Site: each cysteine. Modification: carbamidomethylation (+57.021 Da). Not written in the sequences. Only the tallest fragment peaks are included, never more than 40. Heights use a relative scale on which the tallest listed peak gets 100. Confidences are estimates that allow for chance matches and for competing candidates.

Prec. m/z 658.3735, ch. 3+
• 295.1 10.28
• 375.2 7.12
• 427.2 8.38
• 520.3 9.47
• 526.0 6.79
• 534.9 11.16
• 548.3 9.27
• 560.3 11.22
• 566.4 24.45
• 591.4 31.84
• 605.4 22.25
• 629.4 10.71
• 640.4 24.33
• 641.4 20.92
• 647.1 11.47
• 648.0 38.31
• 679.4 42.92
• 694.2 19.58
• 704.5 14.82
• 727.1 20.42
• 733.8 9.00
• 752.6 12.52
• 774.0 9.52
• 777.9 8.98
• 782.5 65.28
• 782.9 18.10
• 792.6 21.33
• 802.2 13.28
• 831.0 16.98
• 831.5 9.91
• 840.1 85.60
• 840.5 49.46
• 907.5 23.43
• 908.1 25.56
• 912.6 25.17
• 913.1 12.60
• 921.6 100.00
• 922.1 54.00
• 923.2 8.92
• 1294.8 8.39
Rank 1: GAALNSIQIAELLIRDYL
ID confidence: 99%
Alternatives: none close
Modifications: none
Elemental formula: C89H149N23O27
Theoretical neutral mass: 1972.0993 Da
Precursor error: -0.3 ppm
Matched intensity: 56%
Cleavages seen: 8 of 17
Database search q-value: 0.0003
From protein: Aspartate-semialdehyde dehydrogenase (asd, A0A1E7YRC7)
Location: 323-340
Neutral mass: 1972.099 Da
Labelled peaks:
295.1 → y2
427.2 → b5
526.0 → b11-18(2+)
534.9 → b11(2+)
548.3 → y4-18
566.4 → y4
591.4 → b12(2+)
648.0 → b13(2+)
679.4 → y5
704.5 → b14(2+)
782.5 → b15(2+)
792.6 → y6
831.0 → y14(2+) or b16-18(2+)
840.1 → b16(2+)
912.6 → b17-18(2+)
921.6 → b17(2+)
1294.8 → b13

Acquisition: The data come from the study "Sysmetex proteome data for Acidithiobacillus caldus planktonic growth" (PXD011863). The sample was prepared from Acidithiobacillus caldus. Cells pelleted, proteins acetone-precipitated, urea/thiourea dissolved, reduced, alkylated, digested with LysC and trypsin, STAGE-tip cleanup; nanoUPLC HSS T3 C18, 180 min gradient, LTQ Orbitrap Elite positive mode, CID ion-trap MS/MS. The sample: material: planktonic cells. The peptides result from digestion with trypsin. What were the spectra measured on? LTQ Orbitrap Elite. Expect fragment mass errors of up to 0.5 m/z.